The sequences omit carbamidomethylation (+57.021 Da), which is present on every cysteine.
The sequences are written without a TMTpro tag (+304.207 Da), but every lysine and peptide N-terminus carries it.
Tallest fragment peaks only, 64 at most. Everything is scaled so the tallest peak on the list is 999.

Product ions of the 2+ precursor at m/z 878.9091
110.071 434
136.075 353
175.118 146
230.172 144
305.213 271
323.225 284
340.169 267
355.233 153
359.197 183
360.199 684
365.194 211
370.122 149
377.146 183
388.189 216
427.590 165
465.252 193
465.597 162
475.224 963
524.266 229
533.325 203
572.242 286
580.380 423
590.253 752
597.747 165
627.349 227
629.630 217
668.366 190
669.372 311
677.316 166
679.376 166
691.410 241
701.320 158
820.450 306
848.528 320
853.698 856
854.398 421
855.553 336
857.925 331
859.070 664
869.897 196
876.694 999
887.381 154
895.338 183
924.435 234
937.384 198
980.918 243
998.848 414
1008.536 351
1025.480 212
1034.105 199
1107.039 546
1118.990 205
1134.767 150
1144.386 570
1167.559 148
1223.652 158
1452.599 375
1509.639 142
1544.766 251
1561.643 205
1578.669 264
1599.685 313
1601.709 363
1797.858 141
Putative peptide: CLLEMTDDDANR
Confidence in the match: very high
Other candidates: none found
Modified residues: only the fixed ones; Matched intensity: 23%; Cleavages seen: 7 of 11; Species: Homo sapiens; Residues whose order the peaks leave open: M5-D7, A10-N11
Assigned peaks:
y1 175.12
intact tag 305.21
y3 360.20
b1 465.25
y4 475.22
y5-H2O 572.24
y5 590.25
b3 691.41
b4 820.45
prec-H2O++ 869.90
y8 937.38
b7 1167.56

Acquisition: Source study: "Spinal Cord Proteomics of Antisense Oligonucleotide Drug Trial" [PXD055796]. Sample organism: Homo sapiens. Experimental condition: run type: fraction series; material: spinal cord tissue; extract: high-pH reversed-phase peptide fraction; fraction: 49. Proteins were proteolysed with trypsin. The mass spectrometer used was Orbitrap Astral, with HCD as the fragmentation method.